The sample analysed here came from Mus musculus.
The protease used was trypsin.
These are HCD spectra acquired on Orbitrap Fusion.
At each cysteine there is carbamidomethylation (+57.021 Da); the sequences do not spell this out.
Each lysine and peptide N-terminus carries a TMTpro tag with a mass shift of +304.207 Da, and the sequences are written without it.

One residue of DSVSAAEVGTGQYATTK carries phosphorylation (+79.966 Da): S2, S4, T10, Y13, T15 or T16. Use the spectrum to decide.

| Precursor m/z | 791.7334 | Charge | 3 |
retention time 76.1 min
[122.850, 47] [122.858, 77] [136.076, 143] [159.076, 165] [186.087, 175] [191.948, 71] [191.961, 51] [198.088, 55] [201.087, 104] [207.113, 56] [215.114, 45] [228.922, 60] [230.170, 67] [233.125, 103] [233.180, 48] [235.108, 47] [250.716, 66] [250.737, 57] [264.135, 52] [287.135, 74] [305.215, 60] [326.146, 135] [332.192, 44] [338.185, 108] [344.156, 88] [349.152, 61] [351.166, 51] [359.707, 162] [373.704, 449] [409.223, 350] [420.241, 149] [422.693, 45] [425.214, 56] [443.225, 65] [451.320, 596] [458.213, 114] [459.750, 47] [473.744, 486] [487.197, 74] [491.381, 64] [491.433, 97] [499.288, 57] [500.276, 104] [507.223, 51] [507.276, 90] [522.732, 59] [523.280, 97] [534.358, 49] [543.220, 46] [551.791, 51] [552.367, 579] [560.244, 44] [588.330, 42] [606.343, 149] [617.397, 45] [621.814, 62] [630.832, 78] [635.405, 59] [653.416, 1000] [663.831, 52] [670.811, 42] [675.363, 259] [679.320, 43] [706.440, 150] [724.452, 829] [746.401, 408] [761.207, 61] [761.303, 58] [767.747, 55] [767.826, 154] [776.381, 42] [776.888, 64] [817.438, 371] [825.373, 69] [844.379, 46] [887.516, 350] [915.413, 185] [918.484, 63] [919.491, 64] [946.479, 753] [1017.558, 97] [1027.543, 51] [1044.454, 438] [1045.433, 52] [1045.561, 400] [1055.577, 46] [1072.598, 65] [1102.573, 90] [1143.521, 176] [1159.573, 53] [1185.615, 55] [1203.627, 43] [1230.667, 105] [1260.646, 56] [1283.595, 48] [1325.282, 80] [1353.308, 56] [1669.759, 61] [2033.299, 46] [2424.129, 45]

For b2 at 507.276 and b3 at 606.343, S4 gives a match and placement on S2 gives none. S4 accounts for b6 at 915.413, b7 at 1044.454 and b8 at 1143.521, which T10 cannot do. The ion evidence from y5 at 887.516, b6 at 915.413 and b7 at 1044.454 matches a modified S4 and not a modification on Y13. Site: S4. Peptide: DSVS(ph)AAEVGTGQYATTK.

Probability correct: 99%
What each peak is: y1 (451.320), y2 (552.367), y3 (653.416), y4 (724.452), y5 (887.516), y7 (1072.598), y9 (1230.667), b1 (420.241), b2 (507.276), b3 (606.343), b5 (844.379), b6 (915.413), b7 (1044.454), b8 (1143.521), y2-H2O (534.358), y3-H2O (635.405), y4-H2O (706.440), y6-H2O^2 (499.288), y7-NH3 (1055.577), b3-H2O (588.330), b4-H3PO4 (675.363), b5-H3PO4 (746.401), b6-H3PO4 (817.438), b7-H3PO4 (946.479), b9-H3PO4 (1102.573), b10-H3PO4 (1203.627), b10-H2O (1283.595), b11-H3PO4 (1260.646), GT internal (159.076), GQ internal (186.087), AE internal (201.087), YA-CO internal (207.113), YA internal (235.108), TGQ internal (287.135), GTGQ internal (344.156), GQY internal (349.152), imm. Y (136.076), tag ion (305.215)